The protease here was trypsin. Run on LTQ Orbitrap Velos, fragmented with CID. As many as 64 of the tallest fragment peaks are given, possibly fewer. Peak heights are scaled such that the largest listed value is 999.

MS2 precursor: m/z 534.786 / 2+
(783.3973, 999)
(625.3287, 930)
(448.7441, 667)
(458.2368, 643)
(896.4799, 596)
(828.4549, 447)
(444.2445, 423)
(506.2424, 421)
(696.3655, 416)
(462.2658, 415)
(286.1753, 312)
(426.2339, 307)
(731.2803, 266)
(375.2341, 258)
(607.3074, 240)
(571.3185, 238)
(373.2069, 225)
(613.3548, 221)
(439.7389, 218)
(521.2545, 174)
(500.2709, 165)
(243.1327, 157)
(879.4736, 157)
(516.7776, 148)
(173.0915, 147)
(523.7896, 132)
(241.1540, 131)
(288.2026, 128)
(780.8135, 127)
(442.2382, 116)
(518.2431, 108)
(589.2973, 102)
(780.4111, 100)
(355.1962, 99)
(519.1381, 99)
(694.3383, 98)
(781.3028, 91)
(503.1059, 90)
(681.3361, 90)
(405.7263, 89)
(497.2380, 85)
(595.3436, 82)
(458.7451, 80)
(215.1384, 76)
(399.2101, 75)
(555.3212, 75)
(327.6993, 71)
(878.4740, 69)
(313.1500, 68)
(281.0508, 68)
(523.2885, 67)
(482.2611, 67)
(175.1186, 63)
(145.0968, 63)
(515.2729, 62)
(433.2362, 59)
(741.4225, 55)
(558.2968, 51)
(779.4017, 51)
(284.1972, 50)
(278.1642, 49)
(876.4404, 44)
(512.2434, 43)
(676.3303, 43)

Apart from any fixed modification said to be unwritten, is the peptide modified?
Modifications to report: none.

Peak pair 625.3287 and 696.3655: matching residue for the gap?
Measured gap 71.0368 versus residue mass 71.0371: a match to alanine (A).

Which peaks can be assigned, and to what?
175.1186,y1 +R
288.2026,y2 +I
375.2341,y3 +S
462.2658,y4 +S
625.3287,y5 +Y
696.3655,y6 +A
783.3973,y7 +S
896.4799,y8 +L
448.7441,y8 2+
173.0915,b2 +TA
286.1753,b3 +L
373.2069,b4 +S
444.2445,b5 +A
607.3074,b6 +Y
694.3383,b7 +S
878.4740,y8-H2O
439.7389,y8-H2O 2+
355.1962,b4-H2O
426.2339,b5-H2O
589.2973,b6-H2O
676.3303,b7-H2O
876.4404,b9-H2O
145.0968,a2

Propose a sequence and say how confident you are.
TALSAYSSIR (99%)